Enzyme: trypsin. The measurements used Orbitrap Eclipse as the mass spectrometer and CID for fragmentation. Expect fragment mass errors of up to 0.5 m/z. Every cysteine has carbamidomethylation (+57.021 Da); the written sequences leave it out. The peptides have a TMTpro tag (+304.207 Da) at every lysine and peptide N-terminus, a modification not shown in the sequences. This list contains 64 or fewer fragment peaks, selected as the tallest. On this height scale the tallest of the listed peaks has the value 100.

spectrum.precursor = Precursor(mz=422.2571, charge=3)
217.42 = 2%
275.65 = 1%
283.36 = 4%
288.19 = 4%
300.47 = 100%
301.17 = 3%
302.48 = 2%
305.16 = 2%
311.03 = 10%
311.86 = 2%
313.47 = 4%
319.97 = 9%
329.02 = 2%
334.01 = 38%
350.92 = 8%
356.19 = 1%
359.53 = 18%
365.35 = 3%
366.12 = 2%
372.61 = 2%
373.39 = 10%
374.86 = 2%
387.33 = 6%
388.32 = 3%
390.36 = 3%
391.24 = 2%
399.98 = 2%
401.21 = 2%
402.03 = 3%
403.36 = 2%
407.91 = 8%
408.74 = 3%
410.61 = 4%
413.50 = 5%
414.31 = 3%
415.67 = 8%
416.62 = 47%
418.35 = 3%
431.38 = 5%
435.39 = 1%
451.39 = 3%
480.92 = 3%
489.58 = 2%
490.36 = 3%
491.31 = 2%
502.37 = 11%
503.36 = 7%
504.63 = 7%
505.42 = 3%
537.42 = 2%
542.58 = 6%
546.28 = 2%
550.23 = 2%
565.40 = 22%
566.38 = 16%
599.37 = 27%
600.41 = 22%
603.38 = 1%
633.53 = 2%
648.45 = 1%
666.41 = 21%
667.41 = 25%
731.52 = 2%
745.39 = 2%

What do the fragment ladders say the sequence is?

The neutral mass of the precursor (m/z 422.2571, 3+) is 1263.749 Da.

Take water plus a proton (19.018) as the start and read the y series from the C-terminus:
y2 288.19: +269.17 = maybe L/I + R; order not shown
y3 387.33: +99.14 = V
y4 502.37: +115.04 = D
y5 599.37: +97.00 = P
Intact peptide (MH+) less the final y ion: 665.39 = residues not identified by this step

b series read N-terminus first; origin at a proton (1.007):
b1 418.35: +417.34 = L/I with the terminal +304.21
b2 565.40: +147.05 = F
b3 666.41: +101.01 = T

What the steps support is LFTPDV{269.17}; they leave the rest open. Each L may be isoleucine.

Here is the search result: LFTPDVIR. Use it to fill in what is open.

Gap 269.17 -> IR (269.185)
The peptide's calculated mass is 1263.751 Da.

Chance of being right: 99%
Identified fragments: 288.19 y2, 300.47 y5++, 334.01 b3++, 350.92 y6++, 373.39 b4-H2O++, 387.33 y3, 390.36 a1, 416.62 prec-H2O+++, 418.35 b1, 502.37 y4, 565.40 b2, 599.37 y5, 666.41 b3